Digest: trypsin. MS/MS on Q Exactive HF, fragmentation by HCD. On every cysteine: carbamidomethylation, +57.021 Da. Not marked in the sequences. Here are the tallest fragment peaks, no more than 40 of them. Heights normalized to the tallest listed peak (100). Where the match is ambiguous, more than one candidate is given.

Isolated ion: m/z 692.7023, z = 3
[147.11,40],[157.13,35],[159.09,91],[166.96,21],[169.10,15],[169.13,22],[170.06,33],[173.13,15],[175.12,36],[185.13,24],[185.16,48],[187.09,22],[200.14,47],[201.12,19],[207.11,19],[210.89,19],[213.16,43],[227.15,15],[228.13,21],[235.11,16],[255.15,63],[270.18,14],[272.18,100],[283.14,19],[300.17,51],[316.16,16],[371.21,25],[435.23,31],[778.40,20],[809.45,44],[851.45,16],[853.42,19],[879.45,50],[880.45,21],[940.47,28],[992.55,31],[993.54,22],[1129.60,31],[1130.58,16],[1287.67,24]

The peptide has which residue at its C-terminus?
It is arginine (R).

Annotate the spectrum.
157.13 (LA-CO internal), 159.09 (immonium W), 173.13 (IS-CO internal), 175.12 (y1), 185.13 (LA internal), 201.12 (IS internal), 207.11 (SF-CO internal), 235.11 (SF internal), 272.18 (a2), 300.17 (b2), 371.21 (b3), 435.23 (y3), 778.40 (y6), 879.45 (y7), 880.45 (y16-NH3 2+), 992.55 (y8), 1129.60 (y9), 1287.67 (y11)

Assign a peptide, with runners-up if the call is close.
WLAISFASAHLTLTEPYR - almost certain

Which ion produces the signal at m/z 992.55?
The ion at m/z 992.55 is y8, corresponding to the last 8 residues (LTLTEPYR), charge 1+.

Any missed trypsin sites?
No missed sites.